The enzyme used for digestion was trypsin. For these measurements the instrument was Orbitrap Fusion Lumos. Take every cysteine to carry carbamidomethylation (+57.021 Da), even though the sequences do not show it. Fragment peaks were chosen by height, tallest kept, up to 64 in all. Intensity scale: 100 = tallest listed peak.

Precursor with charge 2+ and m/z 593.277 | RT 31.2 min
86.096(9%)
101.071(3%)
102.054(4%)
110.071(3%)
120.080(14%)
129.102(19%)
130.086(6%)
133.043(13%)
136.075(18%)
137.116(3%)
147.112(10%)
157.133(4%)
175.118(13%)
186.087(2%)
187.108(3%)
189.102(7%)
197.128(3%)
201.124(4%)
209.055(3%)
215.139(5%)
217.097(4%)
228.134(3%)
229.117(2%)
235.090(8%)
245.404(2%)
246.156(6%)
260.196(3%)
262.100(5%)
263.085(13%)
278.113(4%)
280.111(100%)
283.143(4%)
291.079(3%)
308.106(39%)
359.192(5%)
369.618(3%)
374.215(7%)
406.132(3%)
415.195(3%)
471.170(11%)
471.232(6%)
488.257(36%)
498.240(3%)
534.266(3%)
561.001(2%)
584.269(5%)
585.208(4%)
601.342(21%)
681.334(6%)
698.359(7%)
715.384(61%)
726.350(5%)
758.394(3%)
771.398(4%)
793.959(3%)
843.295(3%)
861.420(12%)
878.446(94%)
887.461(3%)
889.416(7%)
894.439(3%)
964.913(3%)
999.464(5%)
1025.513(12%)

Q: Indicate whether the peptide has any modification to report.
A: None.

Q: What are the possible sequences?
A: CFYNINQAR
Probability correct: 0.99

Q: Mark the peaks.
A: a2 280.111 | y7 878.446 | y6 715.384 | b2 308.106 | y4 488.257 | y5 601.342 | imm. Y 136.075 | imm. F 120.080 | a1 133.043 | y1 175.118 | y7-NH3 861.420 | y8 1025.513 | b3 471.170 | imm. L/I 86.096 | y3 374.215 | y6-NH3 698.359 | y2 246.156 | y4-NH3 471.232 | p-H2O++ 584.269 | b4 585.208 | internal YN 278.113 | internal NI 228.134 | imm. Q 101.071